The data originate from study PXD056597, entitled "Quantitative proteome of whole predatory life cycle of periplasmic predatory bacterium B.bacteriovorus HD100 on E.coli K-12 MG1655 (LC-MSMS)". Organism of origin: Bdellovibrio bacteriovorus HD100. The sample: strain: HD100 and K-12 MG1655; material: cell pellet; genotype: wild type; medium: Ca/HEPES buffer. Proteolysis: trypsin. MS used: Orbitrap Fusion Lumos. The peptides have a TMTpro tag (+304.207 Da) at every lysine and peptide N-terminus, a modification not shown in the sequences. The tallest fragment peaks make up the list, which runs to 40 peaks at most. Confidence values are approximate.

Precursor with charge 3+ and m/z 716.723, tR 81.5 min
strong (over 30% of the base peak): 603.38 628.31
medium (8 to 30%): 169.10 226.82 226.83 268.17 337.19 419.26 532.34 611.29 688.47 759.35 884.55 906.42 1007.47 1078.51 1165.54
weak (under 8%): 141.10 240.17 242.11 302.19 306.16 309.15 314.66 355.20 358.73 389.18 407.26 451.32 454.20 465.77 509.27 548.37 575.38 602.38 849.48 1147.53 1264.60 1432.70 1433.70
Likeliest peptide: NLAIPAVSATFMPNNQR (0.99)
PTMs: only the fixed ones; Formula: C88[13C]7H155N25[15N]2O27S; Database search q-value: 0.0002; Protein match: NADH dehydrogenase I chain G (nuoG, Q6MIR8); Precursor neutral mass: 2147.147 Da; Order not fixed by the main ion series: P5-A6, P13-R17
Peak annotations: y5 (628.31), y5++ (314.66), y6 (759.35), y7 (906.42), y8 (1007.47), y9 (1078.51), y10 (1165.54), y11 (1264.60), y13 (1432.70), b1 (419.26), b2 (532.34), b3 (603.38), b6 (884.55), y5-NH3 (611.29), y10-H2O (1147.53), a3 (575.38), int(PA-CO) (141.10), int(PA) (169.10), int(PAV) (268.17), int(PAVS) (355.20), int(PNNQ) (454.20), y13 M+1 (1433.70)